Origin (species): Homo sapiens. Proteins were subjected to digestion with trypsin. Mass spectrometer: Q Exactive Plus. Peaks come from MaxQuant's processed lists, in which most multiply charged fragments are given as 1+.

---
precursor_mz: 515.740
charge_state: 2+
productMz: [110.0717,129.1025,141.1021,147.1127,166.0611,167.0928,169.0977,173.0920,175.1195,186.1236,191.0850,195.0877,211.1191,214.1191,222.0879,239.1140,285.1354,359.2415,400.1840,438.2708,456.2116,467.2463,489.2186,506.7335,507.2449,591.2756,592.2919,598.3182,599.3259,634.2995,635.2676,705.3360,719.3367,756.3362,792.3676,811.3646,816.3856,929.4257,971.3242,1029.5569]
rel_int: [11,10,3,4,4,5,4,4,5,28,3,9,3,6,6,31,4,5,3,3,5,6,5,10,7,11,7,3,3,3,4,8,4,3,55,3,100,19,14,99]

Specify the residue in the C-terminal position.
R = arginine.

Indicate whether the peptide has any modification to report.
Yes. Modification(s): carbamidomethylation on C5.

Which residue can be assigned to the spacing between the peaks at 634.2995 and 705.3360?
The spacing of 71.0365 matches alanine (A), whose residue mass is 71.0371.

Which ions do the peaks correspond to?
mz,ion
110.0717,H immonium
175.1195,y1+
211.1191,a2+
239.1140,b2+
359.2415,y3+
456.2116,y8-H2O++
506.7335,precursor-H2O++
634.2995,y5+
705.3360,y6+
792.3676,y7+
929.4257,y8+

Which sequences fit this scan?
THSAC[+57.0215]DALR [near certain]

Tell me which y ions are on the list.
y1, y3, y5, y6, y7 and y8.

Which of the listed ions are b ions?
b2.